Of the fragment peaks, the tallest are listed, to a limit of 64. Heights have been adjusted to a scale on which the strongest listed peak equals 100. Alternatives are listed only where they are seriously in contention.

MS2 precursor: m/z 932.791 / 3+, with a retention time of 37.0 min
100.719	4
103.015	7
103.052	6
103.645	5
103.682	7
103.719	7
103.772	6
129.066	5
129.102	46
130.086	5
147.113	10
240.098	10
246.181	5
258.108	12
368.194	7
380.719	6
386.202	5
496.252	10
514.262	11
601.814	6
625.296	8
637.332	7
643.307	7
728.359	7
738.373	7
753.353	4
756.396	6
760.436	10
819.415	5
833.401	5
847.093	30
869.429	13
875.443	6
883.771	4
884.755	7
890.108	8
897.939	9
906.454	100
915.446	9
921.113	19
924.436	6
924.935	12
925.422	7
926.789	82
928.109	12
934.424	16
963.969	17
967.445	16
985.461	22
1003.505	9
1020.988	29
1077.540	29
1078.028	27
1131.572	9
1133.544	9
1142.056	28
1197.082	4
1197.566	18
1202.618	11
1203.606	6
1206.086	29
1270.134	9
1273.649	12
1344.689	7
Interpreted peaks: y1 = 147.113, y2 = 246.181, y6 = 760.436, y6++ = 380.719, y8 = 1003.505, y9 = 1131.572, y10 = 1202.618, y10++ = 601.814, y11 = 1273.649, y11++ = 637.332, y12 = 1344.689, y16++ = 906.454, y17++ = 963.969, y18++ = 1020.988, y19++ = 1077.540, y20++ = 1142.056, y21++ = 1206.086, y22++ = 1270.134, y22+++ = 847.093, b2 = 258.108, b3 = 386.202, b4 = 514.262, b5 = 643.307, b6 = 756.396, b8 = 985.461, b15++ = 833.401, y1-H2O = 129.102, y1-NH3 = 130.086, y13-NH3++ = 728.359, y16-NH3++ = 897.939, y20-NH3++ = 1133.544, y21-H2O++ = 1197.082, y21-NH3++ = 1197.566, b2-H2O = 240.098, b3-H2O = 368.194, b4-H2O = 496.252, b5-H2O = 625.296, b6-H2O = 738.373, b8-H2O = 967.445, b13-H2O++ = 753.353, precursor-H2O+++ = 926.789
Peptide: EQKQELNDPNQQAAAQQDTREQVK (99%)
PTMs: none
Elemental formula: C113H186N38O45
Monoisotopic mass: 2795.3434 Da
Share of listed intensity explained: 77%
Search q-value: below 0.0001
Protein: Protein translocase subunit SecA (secA, A0A6N2WLR3)
Taxon: Bacteroides intestinalis

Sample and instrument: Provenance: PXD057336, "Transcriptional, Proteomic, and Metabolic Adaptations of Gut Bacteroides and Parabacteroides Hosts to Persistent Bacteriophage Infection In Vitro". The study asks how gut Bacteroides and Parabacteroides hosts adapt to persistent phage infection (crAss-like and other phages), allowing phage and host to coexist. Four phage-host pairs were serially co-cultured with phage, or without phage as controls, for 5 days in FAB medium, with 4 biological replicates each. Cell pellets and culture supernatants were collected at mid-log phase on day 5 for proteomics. The sample was digested using trypsin. The mass spectrometer used was Orbitrap Exploris 480, with HCD as the fragmentation method.